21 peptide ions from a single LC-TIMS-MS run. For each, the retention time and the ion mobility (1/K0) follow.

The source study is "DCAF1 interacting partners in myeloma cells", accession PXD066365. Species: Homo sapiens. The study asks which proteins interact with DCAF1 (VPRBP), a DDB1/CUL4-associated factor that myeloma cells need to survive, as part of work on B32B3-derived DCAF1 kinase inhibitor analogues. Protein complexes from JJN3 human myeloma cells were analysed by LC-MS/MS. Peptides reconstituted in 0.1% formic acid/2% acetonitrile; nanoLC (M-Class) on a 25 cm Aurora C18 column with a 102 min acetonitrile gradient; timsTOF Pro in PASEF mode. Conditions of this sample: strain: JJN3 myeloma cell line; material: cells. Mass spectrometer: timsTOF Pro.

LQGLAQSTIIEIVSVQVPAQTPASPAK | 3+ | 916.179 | 106.4 min | 1.020
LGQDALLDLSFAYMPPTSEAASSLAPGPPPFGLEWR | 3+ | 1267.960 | 117.3 min | 1.212
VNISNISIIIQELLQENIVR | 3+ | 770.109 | 118.8 min | 0.978
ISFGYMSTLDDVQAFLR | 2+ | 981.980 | 111.7 min | 1.167
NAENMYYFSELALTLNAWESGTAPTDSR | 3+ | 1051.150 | 115.0 min | 1.067
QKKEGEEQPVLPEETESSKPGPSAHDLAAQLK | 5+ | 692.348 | 60.0 min | 0.955
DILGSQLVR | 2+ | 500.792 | 74.5 min | 0.849
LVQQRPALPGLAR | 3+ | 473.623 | 56.1 min | 0.774
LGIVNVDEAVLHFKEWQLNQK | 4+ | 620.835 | 99.9 min | 0.849
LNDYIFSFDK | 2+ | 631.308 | 90.1 min | 0.924
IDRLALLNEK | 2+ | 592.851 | 56.7 min | 0.918
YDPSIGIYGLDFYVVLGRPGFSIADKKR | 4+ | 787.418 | 106.1 min | 0.957
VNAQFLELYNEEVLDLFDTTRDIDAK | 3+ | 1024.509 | 113.3 min | 1.181
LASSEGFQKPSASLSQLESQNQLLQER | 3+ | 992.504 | 86.1 min | 1.010
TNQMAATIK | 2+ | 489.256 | 33.9 min | 0.802
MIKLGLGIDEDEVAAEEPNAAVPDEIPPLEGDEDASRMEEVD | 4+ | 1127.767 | 104.4 min | 1.082
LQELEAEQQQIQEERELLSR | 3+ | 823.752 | 87.4 min | 0.992
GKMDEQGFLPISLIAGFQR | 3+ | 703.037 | 106.8 min | 0.892
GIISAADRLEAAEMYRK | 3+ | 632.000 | 71.2 min | 0.911
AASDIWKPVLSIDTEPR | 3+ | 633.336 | 90.1 min | 0.868
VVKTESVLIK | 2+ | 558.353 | 40.5 min | 0.902